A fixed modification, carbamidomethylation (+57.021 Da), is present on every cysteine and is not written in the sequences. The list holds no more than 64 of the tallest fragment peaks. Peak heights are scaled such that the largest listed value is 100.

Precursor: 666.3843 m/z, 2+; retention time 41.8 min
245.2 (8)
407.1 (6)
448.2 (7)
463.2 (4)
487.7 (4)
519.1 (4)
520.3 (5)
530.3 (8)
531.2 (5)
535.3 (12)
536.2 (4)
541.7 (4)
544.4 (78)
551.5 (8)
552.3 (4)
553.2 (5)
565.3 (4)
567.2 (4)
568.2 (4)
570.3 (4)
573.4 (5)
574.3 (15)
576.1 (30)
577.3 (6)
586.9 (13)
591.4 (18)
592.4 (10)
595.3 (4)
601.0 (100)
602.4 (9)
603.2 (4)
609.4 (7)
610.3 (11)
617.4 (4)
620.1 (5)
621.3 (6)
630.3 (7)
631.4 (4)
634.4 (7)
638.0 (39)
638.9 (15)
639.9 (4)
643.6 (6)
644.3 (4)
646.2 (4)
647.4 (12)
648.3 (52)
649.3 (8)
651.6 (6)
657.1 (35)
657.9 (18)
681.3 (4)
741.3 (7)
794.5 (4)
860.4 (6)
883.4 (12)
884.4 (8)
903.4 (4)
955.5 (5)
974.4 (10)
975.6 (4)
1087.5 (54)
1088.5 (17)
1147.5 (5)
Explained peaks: y2 (245.2) | y6 (644.3) | y7 (741.3) | y10 (1147.5) | b4 (463.2) | b5 (591.4) | b8 (860.4) | b9 (974.4) | b10 (1087.5) | b10++ (544.4) | b11++ (601.0) | b5-H2O (573.4) | b5-NH3 or y10++ (574.3) | prec-H2O++ (657.1) | b9 isotope (975.6) | b10 isotope (1088.5)
Possible peptides:
1. AIYDKPTANIIL	99%
Modifications: none
Formula: C62H102N14O18
Mass error: +3.3 ppm
Share of listed intensity explained: 47%
Backbone bonds with an ion: 8 of 11
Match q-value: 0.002
Observed mass: 1330.754 Da
Cleavage: one end was not made by the enzyme
Residues whose order the peaks leave open: A1-I2, Y3-D4, T7-A8

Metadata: The sample: run type: standard; material: synthetic tryptic peptide pool. Measured on Orbitrap Fusion ETD (CID). MS2 resolution: low (0.5 m/z tolerance). Source: synthetic peptides.